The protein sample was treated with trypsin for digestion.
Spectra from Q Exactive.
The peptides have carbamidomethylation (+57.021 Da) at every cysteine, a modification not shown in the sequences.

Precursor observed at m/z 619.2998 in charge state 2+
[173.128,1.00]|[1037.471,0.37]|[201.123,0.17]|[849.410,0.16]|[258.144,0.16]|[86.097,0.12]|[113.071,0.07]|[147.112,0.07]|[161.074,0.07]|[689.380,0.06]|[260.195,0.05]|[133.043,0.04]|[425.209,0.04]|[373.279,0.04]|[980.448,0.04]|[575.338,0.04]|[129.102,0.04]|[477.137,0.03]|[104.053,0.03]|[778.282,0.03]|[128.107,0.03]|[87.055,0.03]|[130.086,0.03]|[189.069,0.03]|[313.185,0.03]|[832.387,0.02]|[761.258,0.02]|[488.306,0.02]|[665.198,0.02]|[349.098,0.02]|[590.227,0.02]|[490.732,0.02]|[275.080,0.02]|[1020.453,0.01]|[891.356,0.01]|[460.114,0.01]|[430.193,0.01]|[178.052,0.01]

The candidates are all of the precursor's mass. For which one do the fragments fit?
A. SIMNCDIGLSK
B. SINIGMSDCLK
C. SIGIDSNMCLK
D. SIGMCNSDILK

D
Per candidate, the matched b and y ions number 4 for A, 4 for B, 7 for C and 13 for D.

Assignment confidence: near certain, 99%
Marked peaks: 173.128 a2+, 1037.471 y9+, 201.123 b2+, 849.410 y7+, 258.144 b3+, 86.097 imm. L/I, 147.112 y1+, 161.074 internal-GM-CO, 689.380 y6+, 260.195 y2+, 133.043 imm. C(cam), 425.209 y7++, 373.279 y3+, 980.448 y8+, 575.338 y5+, 129.102 y1-H2O+, 477.137 internal-CNSD, 104.053 imm. M, 87.055 imm. N, 130.086 y1-NH3+, 189.069 internal-GM, 832.387 y7-NH3+, 488.306 y4+, 349.098 internal-GMC, 490.732 y8++, 275.080 internal-CN, 1020.453 y9-NH3+, 430.193 internal-NSDI